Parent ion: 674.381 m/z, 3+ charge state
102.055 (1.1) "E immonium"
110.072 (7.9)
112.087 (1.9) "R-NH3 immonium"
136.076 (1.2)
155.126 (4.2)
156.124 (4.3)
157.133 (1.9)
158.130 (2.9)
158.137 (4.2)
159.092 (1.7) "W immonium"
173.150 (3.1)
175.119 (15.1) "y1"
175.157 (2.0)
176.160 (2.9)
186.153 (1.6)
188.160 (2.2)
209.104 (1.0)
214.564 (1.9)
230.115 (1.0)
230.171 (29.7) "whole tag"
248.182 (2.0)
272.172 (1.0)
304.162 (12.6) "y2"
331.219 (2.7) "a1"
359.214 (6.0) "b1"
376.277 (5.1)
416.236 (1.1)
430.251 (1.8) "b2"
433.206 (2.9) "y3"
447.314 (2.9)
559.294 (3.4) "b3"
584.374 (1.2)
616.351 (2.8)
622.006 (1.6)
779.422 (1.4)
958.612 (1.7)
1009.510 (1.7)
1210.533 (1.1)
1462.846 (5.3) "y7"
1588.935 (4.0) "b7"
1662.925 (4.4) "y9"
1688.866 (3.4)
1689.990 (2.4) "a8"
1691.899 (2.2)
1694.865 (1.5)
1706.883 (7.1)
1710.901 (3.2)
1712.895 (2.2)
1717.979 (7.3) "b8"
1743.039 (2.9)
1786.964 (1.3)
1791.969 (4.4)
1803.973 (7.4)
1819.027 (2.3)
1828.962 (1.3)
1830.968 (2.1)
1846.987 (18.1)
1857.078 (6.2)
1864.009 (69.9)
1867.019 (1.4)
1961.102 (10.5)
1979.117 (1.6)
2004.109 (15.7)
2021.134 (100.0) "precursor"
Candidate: [+229.1629]-EAEWK[+229.1629]K[+229.1629]EEER
How sure: very strong, 99%
Modified residues: a TMT 6/10/11-plex tag on the N-terminus, a TMT 6/10/11-plex tag on K5 and a TMT 6/10/11-plex tag on K6; Formula: C81[13C]12H148N19[15N]3O27; Calculated mass: 2020.1198 Da; From protein: DDRGK domain-containing protein 1 (DDRGK1, Q96HY6); Neutral mass: 2020.121 Da; Order not fixed by the main ion series: W4-E7

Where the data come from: organism=Homo sapiens. Protease used: trypsin. The instrument used was Q Exactive HF-X. Peaks come from MaxQuant's processed lists, in which most multiply charged fragments are given as 1+.